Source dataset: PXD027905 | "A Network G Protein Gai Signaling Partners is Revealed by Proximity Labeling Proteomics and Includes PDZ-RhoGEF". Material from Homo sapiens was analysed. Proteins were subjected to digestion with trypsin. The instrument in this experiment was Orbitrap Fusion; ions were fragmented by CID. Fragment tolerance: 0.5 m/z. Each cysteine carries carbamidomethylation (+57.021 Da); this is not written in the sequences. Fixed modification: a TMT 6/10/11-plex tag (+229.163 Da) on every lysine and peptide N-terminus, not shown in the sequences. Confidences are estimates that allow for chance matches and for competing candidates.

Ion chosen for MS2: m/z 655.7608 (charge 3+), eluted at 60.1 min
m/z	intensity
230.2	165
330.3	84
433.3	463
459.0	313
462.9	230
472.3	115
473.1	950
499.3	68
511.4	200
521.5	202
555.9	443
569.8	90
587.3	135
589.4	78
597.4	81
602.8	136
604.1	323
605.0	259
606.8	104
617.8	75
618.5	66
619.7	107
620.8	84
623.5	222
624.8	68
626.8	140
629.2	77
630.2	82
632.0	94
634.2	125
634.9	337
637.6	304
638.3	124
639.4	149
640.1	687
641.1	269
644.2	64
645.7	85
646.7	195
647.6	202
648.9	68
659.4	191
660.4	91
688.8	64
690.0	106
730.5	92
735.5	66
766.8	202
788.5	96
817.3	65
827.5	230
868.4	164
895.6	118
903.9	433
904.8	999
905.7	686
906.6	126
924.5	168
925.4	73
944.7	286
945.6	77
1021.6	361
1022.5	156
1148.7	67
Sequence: KKPPPAPEGK
How sure: 0.99
Other candidates: none
PTMs: only the fixed ones
Elemental formula: C80[13C]16H161N17[15N]4O21
Monoisotopic mass: 1964.2594 Da
Bonds covered: 7 of 9
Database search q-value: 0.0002
Organism: Homo sapiens
Order not shown by the fragments: P7-E8, G9-K10
Explained peaks: y4²⁺ 330.3, y2 433.3, y7²⁺ 462.9, b2²⁺ 473.1, y8²⁺ 511.4, b3²⁺ 521.5, b4²⁺ 569.8, b1 587.3, b5²⁺ 618.5, y4 659.4, y4+i 660.4, y9²⁺ 690.0, y5 730.5, y6 827.5, y7 924.5, y7+i 925.4, b2 944.7, b2+i 945.6, y8 1021.6, y8+i 1022.5